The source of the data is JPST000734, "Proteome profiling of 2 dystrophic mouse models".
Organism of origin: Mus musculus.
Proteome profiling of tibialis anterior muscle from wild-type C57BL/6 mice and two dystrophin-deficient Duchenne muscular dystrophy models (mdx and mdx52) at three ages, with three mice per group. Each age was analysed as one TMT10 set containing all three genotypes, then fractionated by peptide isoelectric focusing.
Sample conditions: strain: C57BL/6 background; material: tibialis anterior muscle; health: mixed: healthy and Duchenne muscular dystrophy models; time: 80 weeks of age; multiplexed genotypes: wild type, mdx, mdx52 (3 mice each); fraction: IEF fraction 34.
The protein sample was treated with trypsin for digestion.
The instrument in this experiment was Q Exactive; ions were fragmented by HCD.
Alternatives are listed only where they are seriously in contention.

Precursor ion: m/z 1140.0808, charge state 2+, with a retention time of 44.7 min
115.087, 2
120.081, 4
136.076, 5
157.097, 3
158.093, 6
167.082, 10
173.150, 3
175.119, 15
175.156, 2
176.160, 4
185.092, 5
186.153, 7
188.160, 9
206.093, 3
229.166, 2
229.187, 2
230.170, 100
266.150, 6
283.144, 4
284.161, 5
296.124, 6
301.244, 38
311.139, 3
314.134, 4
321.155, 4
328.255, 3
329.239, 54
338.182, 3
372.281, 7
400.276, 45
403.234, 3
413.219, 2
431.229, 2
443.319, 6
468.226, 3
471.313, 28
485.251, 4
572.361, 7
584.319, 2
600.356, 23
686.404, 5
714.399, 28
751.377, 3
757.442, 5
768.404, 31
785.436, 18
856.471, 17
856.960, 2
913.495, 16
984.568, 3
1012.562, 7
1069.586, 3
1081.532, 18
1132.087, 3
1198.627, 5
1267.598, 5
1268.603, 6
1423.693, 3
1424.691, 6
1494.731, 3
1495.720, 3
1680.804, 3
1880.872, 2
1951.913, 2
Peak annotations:
120.08 → F immonium
136.08 → Y immonium
157.10 → internal GV
158.09 → y1-NH3+
167.08 → internal PS-H2O
175.12 → y1+
185.09 → internal PS
230.17 → cleaved tag
266.15 → internal PSV-H2O
283.14 → internal FY-CO
284.16 → internal PSV
296.12 → internal EPS-H2O
301.24 → a1+
311.14 → internal FY
314.13 → internal EPS
321.16 → y2-NH3+
329.24 → b1+
338.18 → y2+
372.28 → a2+
400.28 → b2+
431.23 → internal PSVF
443.32 → a3+
468.23 → y3-NH3+
471.31 → b3+
485.25 → y3+
572.36 → a4+
584.32 → y4+
600.36 → b4+
686.40 → a5+
714.40 → b5+
751.38 → y6-NH3+
757.44 → a6+
768.40 → y6+
785.44 → b6+
856.47 → b7+
913.50 → b8+
984.57 → a9+
1012.56 → b9+
1069.59 → b10+
1081.53 → y9+
1198.63 → b11+
1267.60 → y11+
1268.60 → y11+ isotope
1423.69 → y13+
1494.73 → y14+
Best match: (tmt)-VAAENAAGVGEPSEPSVFYR
How sure: 0.99
Could also be: none in contention
Mods: a TMT 6/10/11-plex tag on the N-terminus
Elemental formula: C98[13C]4H156N25[15N]O33
Calculated mass: 2278.1433 Da
Precursor mass error: +1.7 ppm
Share of listed intensity explained: 90%
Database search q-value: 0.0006
From protein: Titin (Ttn, A2ASS6)
Location: 26765-26784
Species: Mus musculus
Measured neutral mass: 2278.147 Da
Order not fixed by the main ion series: P12-E14, P15-S16